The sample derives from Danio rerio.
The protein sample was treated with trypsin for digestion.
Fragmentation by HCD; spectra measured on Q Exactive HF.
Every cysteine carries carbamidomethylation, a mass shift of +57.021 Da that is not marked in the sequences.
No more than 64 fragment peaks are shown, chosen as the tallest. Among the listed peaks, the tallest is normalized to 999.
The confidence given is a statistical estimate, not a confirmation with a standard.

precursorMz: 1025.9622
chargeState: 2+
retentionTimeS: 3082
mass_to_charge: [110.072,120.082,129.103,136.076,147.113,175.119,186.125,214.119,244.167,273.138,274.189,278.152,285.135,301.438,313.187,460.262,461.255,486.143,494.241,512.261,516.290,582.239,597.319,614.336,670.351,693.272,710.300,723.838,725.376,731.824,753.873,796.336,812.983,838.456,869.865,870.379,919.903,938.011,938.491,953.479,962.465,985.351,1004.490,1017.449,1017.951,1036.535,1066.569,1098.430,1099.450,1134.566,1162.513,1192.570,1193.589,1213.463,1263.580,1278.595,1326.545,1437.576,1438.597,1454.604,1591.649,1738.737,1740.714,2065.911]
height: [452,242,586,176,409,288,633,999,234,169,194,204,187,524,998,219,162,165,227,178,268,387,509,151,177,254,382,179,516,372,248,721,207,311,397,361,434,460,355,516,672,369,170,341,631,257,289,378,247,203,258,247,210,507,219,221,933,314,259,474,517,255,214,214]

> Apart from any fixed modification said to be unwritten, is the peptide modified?
No, none.

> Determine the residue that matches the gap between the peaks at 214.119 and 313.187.
For a gap of 99.068, the match is valine (V), with residue mass 99.068.

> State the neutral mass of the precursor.
Using (m/z − 1.00728) × 2, the mass is 2049.910 Da.

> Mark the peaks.
214.119 b2
313.187 b3
1326.545 y11
796.336 y13++
186.125 a2
1017.951 p-NH3++ M+1
129.103 y1-H2O
1591.649 y13
725.376 b6
953.479 b8
597.319 b5
1213.463 y10
1454.604 y12
110.072 imm H
147.113 y1
869.865 y14++
582.239 y5
710.300 y6
1098.430 y9
985.351 y8
1017.449 p-NH3++
1437.576 y12-NH3
838.456 b7
1066.569 b9
1738.737 y14
693.272 y6-NH3
120.082 imm F
460.262 b4
278.152 y2
285.135 internal-FH
512.261 internal-VFHQ

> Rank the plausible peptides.
NVVFHQLDICDQGSCMK 0.99

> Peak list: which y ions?
y1, y2, y5, y6, y8, y9, y10, y11, y12, y13 and y14.

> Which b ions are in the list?
b2, b3, b4, b5, b6, b7, b8 and b9.